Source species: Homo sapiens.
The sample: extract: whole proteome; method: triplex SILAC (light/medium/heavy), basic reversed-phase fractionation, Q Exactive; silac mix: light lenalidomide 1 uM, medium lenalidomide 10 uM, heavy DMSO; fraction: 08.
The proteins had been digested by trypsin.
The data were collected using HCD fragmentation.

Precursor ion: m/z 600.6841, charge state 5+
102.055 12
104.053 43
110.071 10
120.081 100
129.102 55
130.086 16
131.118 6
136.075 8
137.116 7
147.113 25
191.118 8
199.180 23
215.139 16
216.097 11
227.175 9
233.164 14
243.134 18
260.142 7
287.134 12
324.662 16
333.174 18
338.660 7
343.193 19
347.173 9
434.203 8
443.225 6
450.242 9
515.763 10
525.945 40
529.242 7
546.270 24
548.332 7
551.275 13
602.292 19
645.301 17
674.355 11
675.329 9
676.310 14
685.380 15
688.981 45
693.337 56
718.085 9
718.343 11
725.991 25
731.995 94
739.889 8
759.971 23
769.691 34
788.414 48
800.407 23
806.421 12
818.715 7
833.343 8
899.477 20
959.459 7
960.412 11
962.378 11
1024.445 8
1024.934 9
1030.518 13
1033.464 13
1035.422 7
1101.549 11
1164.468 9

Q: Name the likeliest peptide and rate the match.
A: MKSQAFIEMETREDAMAMVDHC[Carbamidomethyl]LKK
ID confidence: 0.99

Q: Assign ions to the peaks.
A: {"E immonium": 102.055, "M immonium": 104.053, "H immonium": 110.071, "F immonium": 120.081, "y1-H2O": 129.102, "y1-NH3": 130.086, "y1": 147.113, "internal IE-CO": 215.139, "internal SQ": 216.097, "internal IE": 243.134, "b2": 260.142, "internal SQA": 287.134, "b6-NH3++": 338.660, "y5++": 343.193, "b3": 347.173, "internal SQAF": 434.203, "y7++": 450.242, "y8++": 515.763, "b5-NH3": 529.242, "b5": 546.270, "y9++": 551.275, "y15+++": 602.292, "y16+++": 645.301, "b6-H2O": 675.329, "b6-NH3": 676.310, "y5": 685.380, "y17+++": 688.981, "b6": 693.337, "b12-NH3++": 718.343, "y18+++": 731.995, "y19+++": 769.691, "b7-H2O": 788.414, "y6": 800.407, "b7": 806.421, "y20+++": 818.715, "y7": 899.477, "y8": 1030.518, "y9": 1101.549}